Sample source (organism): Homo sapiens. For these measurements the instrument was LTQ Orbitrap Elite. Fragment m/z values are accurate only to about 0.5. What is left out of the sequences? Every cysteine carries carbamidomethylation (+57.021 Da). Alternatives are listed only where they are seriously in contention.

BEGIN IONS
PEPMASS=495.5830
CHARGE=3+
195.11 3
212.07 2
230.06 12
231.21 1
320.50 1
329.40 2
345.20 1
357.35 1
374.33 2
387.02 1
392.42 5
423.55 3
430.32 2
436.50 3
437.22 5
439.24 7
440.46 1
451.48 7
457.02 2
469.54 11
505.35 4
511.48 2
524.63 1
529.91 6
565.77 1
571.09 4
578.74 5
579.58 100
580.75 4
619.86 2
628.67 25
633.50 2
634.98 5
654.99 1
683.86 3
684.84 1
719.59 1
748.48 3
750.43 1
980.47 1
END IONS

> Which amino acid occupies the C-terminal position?
Residue: lysine (K).

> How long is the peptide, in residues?
13 residues in total.

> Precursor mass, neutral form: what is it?
Evaluating 3 × (m/z − 1.00728) gives 1483.727 Da.

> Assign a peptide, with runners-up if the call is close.
TQVS(+79.97)LKDQITSGK
Confidence in the match: almost certain

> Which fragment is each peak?
628.67,y11++
230.06,b2
529.91,y10-H3PO4++
578.74,y10++
392.42,y4
505.35,y5
748.48,y7
633.50,y6
374.33,y4-H2O
511.48,b5-H3PO4

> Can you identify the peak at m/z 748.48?
m/z 748.48 is y7: the last 7 residues (DQITSGK), charge 1+.

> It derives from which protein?
Serine/threonine-protein kinase Chk2 (CHEK2, O96017), residues 432 to 444.

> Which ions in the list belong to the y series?
y4, y5, y6, y7, y10 and y11.